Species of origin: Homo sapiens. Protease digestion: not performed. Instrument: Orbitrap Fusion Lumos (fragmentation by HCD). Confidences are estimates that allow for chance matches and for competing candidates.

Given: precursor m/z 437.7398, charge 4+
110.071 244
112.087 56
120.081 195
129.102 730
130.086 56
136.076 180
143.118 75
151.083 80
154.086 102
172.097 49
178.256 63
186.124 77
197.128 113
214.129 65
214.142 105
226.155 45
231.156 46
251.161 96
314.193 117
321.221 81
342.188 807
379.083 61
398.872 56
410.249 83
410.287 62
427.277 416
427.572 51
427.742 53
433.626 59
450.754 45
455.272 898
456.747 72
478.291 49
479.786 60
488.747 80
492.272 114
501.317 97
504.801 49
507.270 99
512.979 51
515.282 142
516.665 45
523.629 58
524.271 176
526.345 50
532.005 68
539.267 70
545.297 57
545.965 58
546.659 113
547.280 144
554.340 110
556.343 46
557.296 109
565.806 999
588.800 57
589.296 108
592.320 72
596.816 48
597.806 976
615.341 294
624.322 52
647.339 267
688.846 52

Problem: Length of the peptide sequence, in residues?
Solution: Residues: 14.

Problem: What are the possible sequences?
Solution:
1) RGQIVFM(+15.99)NREPKRT 99%

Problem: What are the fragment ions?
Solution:
ion	m/z
imm R-17	112.087
imm F	120.081
b2	214.129
internal PK	226.155
y4(2+)	251.161
a3	314.193
b3	342.188
y9(3+)	398.872
a4	427.277
y7(2+)	450.754
b4	455.272
y8-64(2+)	492.272
y4	501.317
y8(2+)	524.271
a5	526.345
b5	554.340
y9-64(2+)	565.806
y9-18(2+)	588.800
y9-17(2+)	589.296
y9(2+)	597.806
y10-64(2+)	615.341
b10(2+)	624.322
y10(2+)	647.339

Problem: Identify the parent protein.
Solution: Complement C4-A (C4A, P0C0L4), residues 512 to 525 (not unique: other genes encoding it, 1).

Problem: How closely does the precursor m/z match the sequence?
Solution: -0.6 ppm, based on a calculated m/z of 437.7401.

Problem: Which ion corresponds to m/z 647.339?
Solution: It is y10(2+) at m/z 647.339: the last 10 residues (VFMNREPKRT), charge 2+.

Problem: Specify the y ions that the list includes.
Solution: y4, y7, y8, y9 and y10.